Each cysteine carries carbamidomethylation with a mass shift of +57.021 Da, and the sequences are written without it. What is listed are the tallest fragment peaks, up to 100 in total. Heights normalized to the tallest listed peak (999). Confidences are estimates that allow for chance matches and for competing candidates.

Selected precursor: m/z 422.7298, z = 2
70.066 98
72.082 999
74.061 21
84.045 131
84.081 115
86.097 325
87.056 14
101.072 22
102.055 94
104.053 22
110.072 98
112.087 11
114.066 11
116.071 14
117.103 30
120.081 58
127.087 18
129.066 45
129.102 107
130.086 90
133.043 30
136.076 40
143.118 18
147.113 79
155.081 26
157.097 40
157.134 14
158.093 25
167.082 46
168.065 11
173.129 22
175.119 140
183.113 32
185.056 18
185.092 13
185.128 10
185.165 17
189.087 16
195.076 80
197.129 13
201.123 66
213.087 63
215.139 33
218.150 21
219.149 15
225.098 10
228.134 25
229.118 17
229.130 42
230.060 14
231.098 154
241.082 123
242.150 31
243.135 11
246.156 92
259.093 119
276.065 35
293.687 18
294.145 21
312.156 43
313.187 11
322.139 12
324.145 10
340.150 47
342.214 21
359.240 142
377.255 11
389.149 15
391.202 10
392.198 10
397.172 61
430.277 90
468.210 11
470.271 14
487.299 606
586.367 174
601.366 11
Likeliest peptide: EEVGALAR (near certain, 99%)
Modifications: none
Formula: C35H61N11O13
Matched intensity: 73%
Bonds covered: 6 of 7
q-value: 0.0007
Protein: Phenylalanine-4-hydroxylase (pah, A0A8C4NXA4)
Position in protein: 51-58
Species: Dicentrarchus labrax
Observed mass: 843.445 Da
Residues whose order the peaks leave open: none
Peaks accounted for: y1 175.119, y2 246.156, y3 359.240, y4 430.277, y5 487.299, y6 586.367, y6^2 293.687, b2 259.093, y1-17 158.093, y2-17 229.130, y3-17 342.214, y5-17 470.271, b2-18 241.082, b3-18 340.150, b4-18 397.172, b5-18 468.210, a1 102.055, a2 231.098, GA-28 internal 101.072, GA internal 129.066, VG-28 internal 129.102, VG internal 157.097, AL-28 internal 157.134, AL internal 185.128, EV-28 internal 201.123, VGA internal 228.134, EV internal 229.118, GAL internal 242.150, GALA internal 313.187, Imm-V 72.082, Imm-E-18 84.045, Imm-L/I 86.097, Imm-R-17 112.087

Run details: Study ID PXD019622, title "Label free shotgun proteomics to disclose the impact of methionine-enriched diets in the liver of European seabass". organism=Dicentrarchus labrax. The sample: material: liver; time: 85 days of feeding. The proteins underwent trypsin digestion. For these measurements the instrument was Q Exactive.